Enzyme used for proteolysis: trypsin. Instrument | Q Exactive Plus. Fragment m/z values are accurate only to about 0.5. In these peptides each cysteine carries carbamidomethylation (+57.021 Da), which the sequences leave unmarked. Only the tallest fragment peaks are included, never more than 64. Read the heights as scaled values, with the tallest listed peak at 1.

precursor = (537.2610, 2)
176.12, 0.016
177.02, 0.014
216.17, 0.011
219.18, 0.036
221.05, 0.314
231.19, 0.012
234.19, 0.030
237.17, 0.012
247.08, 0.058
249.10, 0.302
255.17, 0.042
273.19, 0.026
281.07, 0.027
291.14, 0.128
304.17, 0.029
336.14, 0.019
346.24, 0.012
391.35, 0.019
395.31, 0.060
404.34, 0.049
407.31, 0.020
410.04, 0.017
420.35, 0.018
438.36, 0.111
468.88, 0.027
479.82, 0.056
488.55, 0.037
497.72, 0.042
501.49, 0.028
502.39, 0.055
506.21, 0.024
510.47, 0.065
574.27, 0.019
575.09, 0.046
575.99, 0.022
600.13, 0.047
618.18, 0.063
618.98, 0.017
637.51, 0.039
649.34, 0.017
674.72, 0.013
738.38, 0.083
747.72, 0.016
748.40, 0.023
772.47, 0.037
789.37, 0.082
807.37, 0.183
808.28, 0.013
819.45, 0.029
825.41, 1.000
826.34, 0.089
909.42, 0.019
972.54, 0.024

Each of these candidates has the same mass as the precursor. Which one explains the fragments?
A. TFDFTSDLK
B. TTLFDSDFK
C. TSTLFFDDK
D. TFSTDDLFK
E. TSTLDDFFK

D, i.e. TFSTDDLFK. In terms of matched b and y ions, the counts are 4 for A, 2 for B, 2 for C, 7 for D and 2 for E.

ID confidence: firm, 99%
Peak labels:
- y7, 825.41
- a2, 221.05
- b2, 249.10
- y7-H2O, 807.37
- y7 13C, 826.34
- y6, 738.38
- y5, 637.51
- y8, 972.54
- y3, 407.31
- y7-H2O 13C, 808.28